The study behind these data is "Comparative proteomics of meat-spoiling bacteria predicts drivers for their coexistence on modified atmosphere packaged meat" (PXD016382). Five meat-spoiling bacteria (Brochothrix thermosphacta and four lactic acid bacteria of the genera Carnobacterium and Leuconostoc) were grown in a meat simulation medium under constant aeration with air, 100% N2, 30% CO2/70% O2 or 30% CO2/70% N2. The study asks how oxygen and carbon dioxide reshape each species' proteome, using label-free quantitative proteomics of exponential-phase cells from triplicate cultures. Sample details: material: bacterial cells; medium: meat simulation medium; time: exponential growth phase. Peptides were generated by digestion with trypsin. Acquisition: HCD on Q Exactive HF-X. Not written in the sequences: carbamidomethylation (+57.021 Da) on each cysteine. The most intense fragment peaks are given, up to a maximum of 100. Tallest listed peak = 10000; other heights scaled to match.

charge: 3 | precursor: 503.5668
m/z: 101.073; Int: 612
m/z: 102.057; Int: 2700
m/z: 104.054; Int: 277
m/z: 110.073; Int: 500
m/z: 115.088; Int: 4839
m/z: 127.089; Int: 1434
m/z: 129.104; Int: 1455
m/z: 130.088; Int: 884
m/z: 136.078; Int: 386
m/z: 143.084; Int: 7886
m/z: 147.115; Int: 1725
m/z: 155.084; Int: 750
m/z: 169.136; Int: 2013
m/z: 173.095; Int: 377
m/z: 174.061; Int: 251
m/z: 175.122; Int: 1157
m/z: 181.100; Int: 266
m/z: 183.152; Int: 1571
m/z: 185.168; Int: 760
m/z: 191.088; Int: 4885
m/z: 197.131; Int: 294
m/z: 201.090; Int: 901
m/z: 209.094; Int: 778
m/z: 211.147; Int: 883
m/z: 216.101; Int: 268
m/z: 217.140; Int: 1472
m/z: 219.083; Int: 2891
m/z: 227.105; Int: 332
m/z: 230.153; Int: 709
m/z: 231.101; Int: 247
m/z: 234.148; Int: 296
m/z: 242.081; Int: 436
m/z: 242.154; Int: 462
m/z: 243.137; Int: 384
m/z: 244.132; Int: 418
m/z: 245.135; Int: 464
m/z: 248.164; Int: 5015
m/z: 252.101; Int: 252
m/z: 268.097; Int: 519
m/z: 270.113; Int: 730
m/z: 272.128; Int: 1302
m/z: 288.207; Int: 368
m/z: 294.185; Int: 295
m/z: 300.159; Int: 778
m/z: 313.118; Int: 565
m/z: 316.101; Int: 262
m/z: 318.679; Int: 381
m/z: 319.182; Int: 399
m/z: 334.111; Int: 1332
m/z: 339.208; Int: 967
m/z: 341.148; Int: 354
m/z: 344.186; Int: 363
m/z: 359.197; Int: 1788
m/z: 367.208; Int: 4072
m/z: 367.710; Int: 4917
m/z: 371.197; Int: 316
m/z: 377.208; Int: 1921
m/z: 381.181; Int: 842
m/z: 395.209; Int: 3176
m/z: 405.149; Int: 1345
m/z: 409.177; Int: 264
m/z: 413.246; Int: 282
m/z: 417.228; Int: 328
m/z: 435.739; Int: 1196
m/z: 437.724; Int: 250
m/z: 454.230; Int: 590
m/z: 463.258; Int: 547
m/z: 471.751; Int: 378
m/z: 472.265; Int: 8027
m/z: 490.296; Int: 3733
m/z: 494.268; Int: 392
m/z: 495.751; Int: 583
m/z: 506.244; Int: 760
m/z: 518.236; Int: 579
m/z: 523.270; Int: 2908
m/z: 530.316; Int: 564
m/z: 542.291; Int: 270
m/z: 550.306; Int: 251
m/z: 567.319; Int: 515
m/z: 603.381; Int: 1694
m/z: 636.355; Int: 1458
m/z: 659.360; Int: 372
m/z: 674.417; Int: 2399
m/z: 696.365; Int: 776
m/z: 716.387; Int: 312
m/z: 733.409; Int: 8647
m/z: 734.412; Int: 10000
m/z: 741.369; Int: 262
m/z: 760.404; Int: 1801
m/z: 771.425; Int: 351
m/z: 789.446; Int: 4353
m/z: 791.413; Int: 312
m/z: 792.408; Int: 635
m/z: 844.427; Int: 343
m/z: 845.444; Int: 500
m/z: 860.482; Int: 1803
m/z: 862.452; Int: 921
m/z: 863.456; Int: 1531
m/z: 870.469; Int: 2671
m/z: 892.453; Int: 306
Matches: {"NEQGMAHAAMAYSK": "low"}
Peak labels: 104.054 is imm(M) | 110.073 is imm(H) | 130.088 is y(1)-17 | 136.078 is imm(Y) | 147.115 is y(1) | 216.101 is a(2) | 234.148 is y(2) | 741.369 is y(7)